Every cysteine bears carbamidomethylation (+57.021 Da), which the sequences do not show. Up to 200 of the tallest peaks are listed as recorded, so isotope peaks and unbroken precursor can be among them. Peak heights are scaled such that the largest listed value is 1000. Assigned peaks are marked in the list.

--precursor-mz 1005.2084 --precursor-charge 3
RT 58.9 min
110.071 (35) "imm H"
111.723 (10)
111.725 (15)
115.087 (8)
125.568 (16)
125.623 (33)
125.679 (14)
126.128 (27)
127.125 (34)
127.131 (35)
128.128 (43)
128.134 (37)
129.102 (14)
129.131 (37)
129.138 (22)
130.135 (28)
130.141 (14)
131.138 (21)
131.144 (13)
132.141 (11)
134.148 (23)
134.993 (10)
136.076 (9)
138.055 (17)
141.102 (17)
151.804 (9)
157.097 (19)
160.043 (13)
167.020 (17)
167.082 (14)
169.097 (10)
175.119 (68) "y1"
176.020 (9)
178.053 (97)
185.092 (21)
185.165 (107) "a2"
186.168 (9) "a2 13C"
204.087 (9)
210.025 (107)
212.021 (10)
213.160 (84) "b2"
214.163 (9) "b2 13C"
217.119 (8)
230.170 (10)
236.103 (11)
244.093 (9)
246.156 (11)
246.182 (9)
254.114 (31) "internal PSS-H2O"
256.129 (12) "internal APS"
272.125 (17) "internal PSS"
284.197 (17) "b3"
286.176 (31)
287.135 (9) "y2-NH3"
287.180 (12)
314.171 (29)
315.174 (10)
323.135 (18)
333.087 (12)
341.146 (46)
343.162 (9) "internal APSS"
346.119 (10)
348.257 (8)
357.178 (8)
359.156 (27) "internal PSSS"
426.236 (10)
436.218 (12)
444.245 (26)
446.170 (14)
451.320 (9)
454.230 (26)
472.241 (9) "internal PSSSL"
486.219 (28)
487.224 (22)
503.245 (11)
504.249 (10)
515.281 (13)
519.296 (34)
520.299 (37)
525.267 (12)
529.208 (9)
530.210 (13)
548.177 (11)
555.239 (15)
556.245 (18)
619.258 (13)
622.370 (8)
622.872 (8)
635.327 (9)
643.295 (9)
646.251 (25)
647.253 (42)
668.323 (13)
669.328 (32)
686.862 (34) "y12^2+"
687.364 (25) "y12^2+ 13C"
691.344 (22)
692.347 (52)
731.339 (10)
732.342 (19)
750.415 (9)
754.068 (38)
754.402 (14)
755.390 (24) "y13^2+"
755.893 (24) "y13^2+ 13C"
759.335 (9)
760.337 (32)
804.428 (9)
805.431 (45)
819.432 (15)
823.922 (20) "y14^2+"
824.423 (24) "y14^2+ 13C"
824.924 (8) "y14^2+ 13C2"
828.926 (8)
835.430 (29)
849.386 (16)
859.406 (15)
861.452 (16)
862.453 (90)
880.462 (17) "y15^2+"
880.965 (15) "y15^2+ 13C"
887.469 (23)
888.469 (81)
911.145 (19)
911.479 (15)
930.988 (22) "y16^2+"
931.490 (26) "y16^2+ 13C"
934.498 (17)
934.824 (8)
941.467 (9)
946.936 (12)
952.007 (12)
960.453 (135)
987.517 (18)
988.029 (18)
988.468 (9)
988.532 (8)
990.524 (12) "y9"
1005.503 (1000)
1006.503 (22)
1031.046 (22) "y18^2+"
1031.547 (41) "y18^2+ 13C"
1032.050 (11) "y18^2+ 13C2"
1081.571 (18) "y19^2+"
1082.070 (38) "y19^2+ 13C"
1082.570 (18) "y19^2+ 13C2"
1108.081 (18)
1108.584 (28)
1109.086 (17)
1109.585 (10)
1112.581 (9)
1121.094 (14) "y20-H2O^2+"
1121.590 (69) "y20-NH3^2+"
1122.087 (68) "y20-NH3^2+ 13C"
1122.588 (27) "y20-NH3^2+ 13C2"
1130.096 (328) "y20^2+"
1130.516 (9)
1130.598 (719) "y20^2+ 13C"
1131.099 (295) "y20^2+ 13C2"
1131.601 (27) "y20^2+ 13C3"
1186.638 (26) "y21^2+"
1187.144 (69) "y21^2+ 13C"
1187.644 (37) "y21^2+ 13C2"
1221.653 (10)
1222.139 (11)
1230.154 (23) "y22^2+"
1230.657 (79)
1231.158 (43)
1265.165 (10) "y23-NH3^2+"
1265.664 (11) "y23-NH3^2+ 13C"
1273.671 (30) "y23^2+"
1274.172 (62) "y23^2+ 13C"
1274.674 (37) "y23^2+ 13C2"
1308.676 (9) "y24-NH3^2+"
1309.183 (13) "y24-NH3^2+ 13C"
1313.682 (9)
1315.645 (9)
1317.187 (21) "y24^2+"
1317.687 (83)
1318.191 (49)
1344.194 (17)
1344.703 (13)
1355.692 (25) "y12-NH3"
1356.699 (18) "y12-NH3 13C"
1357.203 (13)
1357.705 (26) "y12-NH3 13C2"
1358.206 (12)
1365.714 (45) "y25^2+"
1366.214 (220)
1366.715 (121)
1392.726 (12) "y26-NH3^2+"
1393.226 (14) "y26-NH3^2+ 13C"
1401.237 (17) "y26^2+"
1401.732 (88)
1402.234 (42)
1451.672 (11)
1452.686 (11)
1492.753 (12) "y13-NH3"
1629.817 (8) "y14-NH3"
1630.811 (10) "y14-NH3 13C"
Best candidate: VIAPSSSLPTSLTIHHPRESSNVVVTER 0.99
Modified residues: none | Elemental formula: C130H217N39O43 | Calculated mass: 3012.5992 Da | Matched intensity: 40% | Backbone bonds with an ion: 16 of 27 | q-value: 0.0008 | Protein: Desmoglein-1 (DSG1, Q02413) | Residues: 898-925 | Taxon: Homo sapiens | Order not fixed by the main ion series: V1-I2, S11-L12, P17-E19, S20-E27

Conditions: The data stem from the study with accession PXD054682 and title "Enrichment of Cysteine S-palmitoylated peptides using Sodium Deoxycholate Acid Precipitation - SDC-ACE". Species listed for the study: Acyrthosiphon pisum and Mus musculus. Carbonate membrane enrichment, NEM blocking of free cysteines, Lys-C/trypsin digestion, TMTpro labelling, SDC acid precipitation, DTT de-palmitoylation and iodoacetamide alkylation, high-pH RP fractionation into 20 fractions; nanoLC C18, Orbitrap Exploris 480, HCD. Experimental condition: material: tissue membrane protein fraction (pooled TMT mix of six tissues); tmt channels: kidney, heart, brain, liver, brown adipose tissue, white adipose tissue (2 replicates each), tissue mixture; extract: SDC-ACE enriched de-palmitoylated peptides; method: TMTpro labelling, high pH RP fractionation, Orbitrap Exploris 480, HCD; fraction: high pH fraction 03. Protease used: trypsin. The fragmentation method was HCD.